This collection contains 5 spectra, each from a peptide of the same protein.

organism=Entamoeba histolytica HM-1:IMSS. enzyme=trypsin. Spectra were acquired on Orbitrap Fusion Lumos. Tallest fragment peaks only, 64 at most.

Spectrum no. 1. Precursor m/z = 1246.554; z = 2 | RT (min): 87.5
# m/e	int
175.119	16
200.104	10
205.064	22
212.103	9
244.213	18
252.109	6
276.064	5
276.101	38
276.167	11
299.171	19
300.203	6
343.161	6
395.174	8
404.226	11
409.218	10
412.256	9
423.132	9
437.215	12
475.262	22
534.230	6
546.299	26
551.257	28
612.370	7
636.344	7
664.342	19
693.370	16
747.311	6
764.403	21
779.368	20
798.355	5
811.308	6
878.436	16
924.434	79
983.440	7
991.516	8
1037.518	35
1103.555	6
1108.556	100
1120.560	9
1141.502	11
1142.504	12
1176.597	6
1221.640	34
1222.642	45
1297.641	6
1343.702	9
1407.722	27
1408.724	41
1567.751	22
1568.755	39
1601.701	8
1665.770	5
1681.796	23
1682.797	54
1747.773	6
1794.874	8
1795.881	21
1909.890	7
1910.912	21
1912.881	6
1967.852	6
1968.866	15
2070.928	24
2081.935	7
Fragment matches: 175.119 is y1 | 200.104 is internal-AQ | 205.064 is b2 | 212.103 is b3-64 | 276.064 is internal-C(+57.02)D | 276.101 is b3 | 276.167 is y2 | 343.161 is internal-DLN | 404.226 is y3 | 423.132 is internal-FC(+57.02)D | 475.262 is y4 | 546.299 is y5 | 693.370 is y6 | 747.311 is b7-64 | 764.403 is y7 | 811.308 is b7 | 924.434 is y8 | 1037.518 is y9 | 1108.556 is y10 | 1221.640 is y11 | 1222.642 is y11 13C | 1407.722 is y12 | 1408.724 is y12 13C | 1567.751 is y13 | 1568.755 is y13 13C | 1681.796 is y14 | 1794.874 is y15 | 1909.890 is y16
Top hit: GM(+15.99)AFC(+57.02)DLNC(+57.02)WIAIC(+57.02)AFAAQTR (prob. 99%)

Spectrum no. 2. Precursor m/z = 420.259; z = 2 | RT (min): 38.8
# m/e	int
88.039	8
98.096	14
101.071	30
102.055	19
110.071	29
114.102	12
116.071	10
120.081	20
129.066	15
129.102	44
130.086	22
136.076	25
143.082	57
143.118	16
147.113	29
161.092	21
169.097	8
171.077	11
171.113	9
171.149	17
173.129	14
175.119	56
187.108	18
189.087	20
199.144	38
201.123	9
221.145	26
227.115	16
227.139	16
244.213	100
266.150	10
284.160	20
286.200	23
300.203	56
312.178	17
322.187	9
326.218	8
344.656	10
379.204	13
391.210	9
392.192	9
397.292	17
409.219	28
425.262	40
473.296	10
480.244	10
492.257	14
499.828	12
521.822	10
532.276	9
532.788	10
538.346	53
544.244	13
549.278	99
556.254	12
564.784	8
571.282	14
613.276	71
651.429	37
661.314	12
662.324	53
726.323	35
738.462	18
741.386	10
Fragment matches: 110.071 is Imm-H | 161.092 is a2 | 171.077 is b2-18 | 175.119 is y1 | 189.087 is b2 | 284.160 is b3-18 | 312.178 is y2 | 326.218 is y5(2+) | 425.262 is y3 | 538.346 is y4 | 651.429 is y5 | 738.462 is y6
Top hit: TSLLLHR (prob. 99%)

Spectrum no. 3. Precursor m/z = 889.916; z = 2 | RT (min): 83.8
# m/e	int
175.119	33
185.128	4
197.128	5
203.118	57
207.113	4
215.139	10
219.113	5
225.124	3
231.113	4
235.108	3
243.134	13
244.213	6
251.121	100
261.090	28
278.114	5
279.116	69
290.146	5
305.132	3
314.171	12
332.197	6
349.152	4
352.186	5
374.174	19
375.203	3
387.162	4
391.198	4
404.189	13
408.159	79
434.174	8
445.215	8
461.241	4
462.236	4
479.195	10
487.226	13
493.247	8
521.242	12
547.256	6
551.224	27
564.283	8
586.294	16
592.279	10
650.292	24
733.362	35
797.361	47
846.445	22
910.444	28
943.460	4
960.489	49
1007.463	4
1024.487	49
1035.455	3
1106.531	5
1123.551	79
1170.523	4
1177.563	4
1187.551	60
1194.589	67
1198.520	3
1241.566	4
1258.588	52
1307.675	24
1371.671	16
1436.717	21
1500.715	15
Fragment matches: 175.119 is y1 | 185.128 is internal-LA | 207.113 is internal-AY-28 | 215.139 is internal-EL-28 | 225.124 is internal-EL-18 | 235.108 is internal-AY | 243.134 is internal-EL | 251.121 is a2 | 261.090 is internal-ME | 278.114 is internal-YN | 279.116 is b2 | 290.146 is y2 | 314.171 is internal-ELA | 349.152 is internal-AYN | 374.174 is internal-MEL | 375.203 is internal-NLF | 387.162 is y3-17 | 391.198 is internal-YNL | 404.189 is y3 | 408.159 is b3 | 462.236 is internal-LAYN | 487.226 is y4-64 | 493.247 is a4 | 521.242 is b4 | 551.224 is y4 | 564.283 is a5 | 586.294 is y5-64 | 592.279 is b5 | 650.292 is y5 | 733.362 is y6-64 | 797.361 is y6 | 846.445 is y7-64 | 910.444 is y7 | 960.489 is y8-64 | 1007.463 is y8-17 | 1024.487 is y8 | 1123.551 is y9-64 | 1170.523 is y9-17 | 1187.551 is y9 | 1194.589 is y10-64 | 1241.566 is y10-17 | 1258.588 is y10 | 1307.675 is y11-64 | 1371.671 is y11 | 1436.717 is y12-64 | 1500.715 is y12
Top hit: FMELAYNLFVM(+15.99)NDR (prob. 99%)

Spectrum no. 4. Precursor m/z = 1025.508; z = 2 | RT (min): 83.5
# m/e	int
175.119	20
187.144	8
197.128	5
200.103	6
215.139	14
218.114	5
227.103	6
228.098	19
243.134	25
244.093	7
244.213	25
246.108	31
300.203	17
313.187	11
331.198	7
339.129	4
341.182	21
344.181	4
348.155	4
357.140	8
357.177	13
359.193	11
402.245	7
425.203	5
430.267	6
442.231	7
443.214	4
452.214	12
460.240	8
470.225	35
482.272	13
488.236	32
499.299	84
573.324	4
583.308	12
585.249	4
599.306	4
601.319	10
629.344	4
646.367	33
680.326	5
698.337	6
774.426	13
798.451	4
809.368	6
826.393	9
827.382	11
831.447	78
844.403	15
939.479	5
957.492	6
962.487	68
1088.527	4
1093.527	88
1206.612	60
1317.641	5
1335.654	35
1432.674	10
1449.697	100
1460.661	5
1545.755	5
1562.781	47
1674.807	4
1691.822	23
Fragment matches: 175.119 is y1 | 187.144 is internal-TL-28 | 197.128 is internal-TL-18 | 215.139 is internal-TL | 218.114 is a3 | 228.098 is b3-18 | 243.134 is internal-LE | 244.093 is internal-NE | 246.108 is b3 | 331.198 is a4 | 341.182 is b4-18 | 344.181 is internal-TLE | 357.177 is internal-EIN | 359.193 is b4 | 402.245 is y4 | 460.240 is a5 | 470.225 is b5-18 | 482.272 is y5-17 | 488.236 is b5 | 499.299 is y5 | 573.324 is a6 | 583.308 is b6-18 | 601.319 is b6 | 629.344 is y6-17 | 646.367 is y6 | 698.337 is b7-17 | 774.426 is y7 | 826.393 is b8-18 | 827.382 is b8-17 | 831.447 is y8 | 844.403 is b8 | 939.479 is b9-18 | 957.492 is b9 | 962.487 is y9 | 1088.527 is b10 | 1093.527 is y10 | 1206.612 is y11 | 1317.641 is y12-18 | 1335.654 is y12 | 1432.674 is y13-17 | 1449.697 is y13 | 1545.755 is y14-17 | 1562.781 is y14 | 1674.807 is y15-17 | 1691.822 is y15
Top hit: SGTLEINELMMGQFPGGIR (prob. 99%)

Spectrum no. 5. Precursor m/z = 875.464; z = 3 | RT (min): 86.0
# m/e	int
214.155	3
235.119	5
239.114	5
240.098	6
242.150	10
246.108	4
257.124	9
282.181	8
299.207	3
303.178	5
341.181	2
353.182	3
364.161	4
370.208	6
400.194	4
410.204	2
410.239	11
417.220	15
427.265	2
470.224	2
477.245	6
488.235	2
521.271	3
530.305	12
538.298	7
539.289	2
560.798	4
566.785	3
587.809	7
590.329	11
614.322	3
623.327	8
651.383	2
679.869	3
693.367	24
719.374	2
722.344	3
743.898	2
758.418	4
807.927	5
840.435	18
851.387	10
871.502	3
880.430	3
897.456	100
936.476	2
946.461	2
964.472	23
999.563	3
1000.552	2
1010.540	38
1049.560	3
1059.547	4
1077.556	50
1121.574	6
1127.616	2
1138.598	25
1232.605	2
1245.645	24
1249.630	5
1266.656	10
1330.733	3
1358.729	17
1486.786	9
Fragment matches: 214.155 is internal-LQ-28 | 235.119 is internal-PH | 242.150 is internal-LQ | 246.108 is b3 | 257.124 is internal-QQ | 282.181 is internal-LPA | 303.178 is y2 | 341.181 is b4-18 | 364.161 is internal-EPH | 370.208 is internal-LQQ | 400.194 is y3-17 | 410.239 is internal-PALQ | 417.220 is y3 | 470.224 is b5-18 | 477.245 is internal-LEPH | 488.235 is b5 | 530.305 is y4 | 538.298 is internal-PALQQ | 587.809 is b11(2+) | 590.329 is internal-PHEIL | 614.322 is b12-18(2+) | 623.327 is b12(2+) | 651.383 is internal-PALQQL | 679.869 is b13(2+) | 693.367 is y5 | 722.344 is b7 | 743.898 is b14(2+) | 807.927 is b15(2+) | 840.435 is y6 | 851.387 is b8 | 880.430 is y7-17 | 897.456 is y7 | 936.476 is a9 | 946.461 is b9-18 | 964.472 is b9 | 1010.540 is y8 | 1049.560 is a10 | 1059.547 is b10-18 | 1077.556 is b10 | 1121.574 is y9-17 | 1138.598 is y9 | 1245.645 is b12 | 1249.630 is y10-17 | 1266.656 is y10 | 1330.733 is a13 | 1358.729 is b13 | 1486.786 is b14
Top hit: SGTLEPHEILPALQQLGFYINQR (prob. 99%)

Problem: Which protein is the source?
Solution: EF-hand calcium-binding domain containing protein (EHI_060740, C4MBE2).

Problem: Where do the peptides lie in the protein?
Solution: SGTLEINELMMGQFPGGIR (72-90), FMELAYNLFVMNDR (122-135), SGTLEPHEILPALQQLGFYINQR (138-160), TSLLLHR (161-167), GMAFCDLNCWIAICAFAAQTR (172-192).

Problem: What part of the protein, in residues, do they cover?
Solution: Out of 227 residues, 84; that is 37%.